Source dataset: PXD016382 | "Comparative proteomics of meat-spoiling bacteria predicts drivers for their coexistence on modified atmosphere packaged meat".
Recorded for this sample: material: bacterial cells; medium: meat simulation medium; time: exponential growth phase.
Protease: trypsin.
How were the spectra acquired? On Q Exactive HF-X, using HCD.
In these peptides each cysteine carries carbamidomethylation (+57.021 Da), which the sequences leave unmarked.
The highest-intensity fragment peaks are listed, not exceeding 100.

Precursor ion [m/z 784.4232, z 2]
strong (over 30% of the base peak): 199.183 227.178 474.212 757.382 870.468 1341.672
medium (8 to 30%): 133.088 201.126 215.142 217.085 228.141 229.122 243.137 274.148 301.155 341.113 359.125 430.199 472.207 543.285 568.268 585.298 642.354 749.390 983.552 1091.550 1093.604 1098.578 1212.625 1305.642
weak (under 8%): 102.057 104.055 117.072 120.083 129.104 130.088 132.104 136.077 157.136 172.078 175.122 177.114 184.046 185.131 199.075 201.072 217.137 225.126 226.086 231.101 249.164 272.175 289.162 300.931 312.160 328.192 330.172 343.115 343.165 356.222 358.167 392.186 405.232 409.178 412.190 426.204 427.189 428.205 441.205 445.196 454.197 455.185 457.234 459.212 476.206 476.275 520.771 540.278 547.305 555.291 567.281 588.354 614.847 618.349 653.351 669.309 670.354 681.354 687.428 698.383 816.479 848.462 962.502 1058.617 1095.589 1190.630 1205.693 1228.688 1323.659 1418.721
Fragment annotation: 301.155 = y3 +N[Ammonia-loss]GK, 430.199 = y4 +E, 543.285 = y5 +L, 642.354 = y6 +V, 757.382 = y7 +D, 870.468 = y8 +I, 983.552 = y9 +I, 1098.578 = y10 +D, 1212.625 = y11 +N, 1341.672 = y12 +E, 227.178 = b2 +LI, 356.222 = b3 +E, 585.298 = b5 +ND, 698.383 = b6 +I, 129.104 = y1-H2O, 130.088 = y1-NH3, 412.190 = y4-H2O, 1323.659 = y12-H2O, 567.281 = b5-H2O, 568.268 = b5-NH3, 681.354 = b6-NH3, 199.183 = a2, 201.126 = int(DI-CO), 215.142 = int(IE-CO), 225.126 = int(IE-H2O), 229.122 = int(DI), 243.137 = int(IE), 328.192 = int(IDV), 341.113 = int(END-H2O), 343.165 = int(NDI), 359.125 = int(END), 457.234 = int(DIID), 472.207 = int(IEND), 102.057 = Imm-E
Top candidate: LIENDIIDVLEN[Ammonia-loss]GK
Certainty: medium, 75%
Runners-up: none in contention